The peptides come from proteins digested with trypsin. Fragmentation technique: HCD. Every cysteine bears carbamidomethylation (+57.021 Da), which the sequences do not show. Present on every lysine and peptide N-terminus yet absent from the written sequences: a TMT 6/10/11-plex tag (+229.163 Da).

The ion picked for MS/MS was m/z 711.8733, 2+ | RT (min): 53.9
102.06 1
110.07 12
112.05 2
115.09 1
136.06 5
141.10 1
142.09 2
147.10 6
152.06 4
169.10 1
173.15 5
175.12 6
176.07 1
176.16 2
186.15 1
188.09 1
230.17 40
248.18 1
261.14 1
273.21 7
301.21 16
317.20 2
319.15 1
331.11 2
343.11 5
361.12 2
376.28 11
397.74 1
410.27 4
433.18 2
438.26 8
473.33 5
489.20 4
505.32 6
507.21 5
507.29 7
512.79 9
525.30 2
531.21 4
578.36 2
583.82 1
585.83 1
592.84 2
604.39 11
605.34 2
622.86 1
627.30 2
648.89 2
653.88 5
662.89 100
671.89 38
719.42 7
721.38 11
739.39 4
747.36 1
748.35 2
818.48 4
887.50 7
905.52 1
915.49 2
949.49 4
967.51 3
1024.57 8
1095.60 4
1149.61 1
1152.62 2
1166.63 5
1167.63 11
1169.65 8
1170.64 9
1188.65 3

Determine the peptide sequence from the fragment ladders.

Given a precursor m/z of 711.8733 and a charge of 2+, the neutral mass equals 1421.732 Da.

Beginning at water plus a proton (19.018), read the y ions from the C-terminus:
y1 376.28: +357.26 = K(+229.16)
y2 505.32: +129.04 = E
y3 604.39: +99.07 = V
y4 719.42: +115.03 = D
y5 818.48: +99.06 = V
Subtract the last y ion from the whole peptide (MH+): 604.26 = residues left unassigned

b series, read from the N-terminus, starting from a proton (1.007):
b1 301.21: +300.20 = A with the terminal +229.16
b2 438.26: +137.05 = H

Joining the ladders at b 438.26 and y 818.48: 167.01 = S(+79.97)

The spectrum matches AHS[+79.9663]VDVEK, whose calculated mass is 1421.732 Da.

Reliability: 99%
Marked peaks: 102.06 imm. E, 110.07 imm. H, 230.17 cleaved tag, 273.21 a1, 301.21 b1, 376.28 y1, 410.27 a2, 438.26 b2, 505.32 y2, 507.29 b3-98, 512.79 y7-98^2+, 604.39 y3, 662.89 parent-98^2+, 719.42 y4, 721.38 b5-98, 818.48 y5, 887.50 y6-98, 949.49 b7-98, 1024.57 y7-98